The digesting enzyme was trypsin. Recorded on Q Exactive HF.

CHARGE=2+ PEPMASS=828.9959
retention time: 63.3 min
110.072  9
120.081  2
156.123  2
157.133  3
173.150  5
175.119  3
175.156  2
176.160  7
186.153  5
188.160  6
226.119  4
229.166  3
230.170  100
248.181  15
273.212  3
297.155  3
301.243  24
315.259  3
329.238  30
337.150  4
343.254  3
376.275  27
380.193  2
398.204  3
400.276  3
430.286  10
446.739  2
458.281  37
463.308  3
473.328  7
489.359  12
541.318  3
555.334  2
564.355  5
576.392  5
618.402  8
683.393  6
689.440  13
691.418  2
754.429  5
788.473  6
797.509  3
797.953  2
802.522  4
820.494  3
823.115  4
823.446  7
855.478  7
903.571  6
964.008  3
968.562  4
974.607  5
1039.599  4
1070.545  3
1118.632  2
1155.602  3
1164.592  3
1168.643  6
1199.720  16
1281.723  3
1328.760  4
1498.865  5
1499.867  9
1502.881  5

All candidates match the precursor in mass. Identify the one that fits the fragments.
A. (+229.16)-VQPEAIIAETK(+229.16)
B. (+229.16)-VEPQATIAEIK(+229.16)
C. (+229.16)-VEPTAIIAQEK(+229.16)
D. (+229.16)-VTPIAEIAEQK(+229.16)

Result: B, (+229.16)-VEPQATIAEIK(+229.16). Matched b and y ions: 8 for A, 19 for B, 7 for C and 5 for D.

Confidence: near certain
Fragment annotation: PQ internal (226.119), whole tag (230.170), PQA internal (297.155), a1 (301.243), b1 (329.238), y1 (376.275), PQAT internal (398.204), a2 (430.286), b2 (458.281), y2 (489.359), b3 (555.334), y3 (618.402), b4 (683.393), y4 (689.440), b5 (754.429), y5 (802.522), parent-NH3^2+ (820.494), b6 (855.478), y6 (903.571), b7 (968.562), y7 (974.607), b8 (1039.599), b9 (1168.643), y9 (1199.720), b10 (1281.723), y10 (1328.760)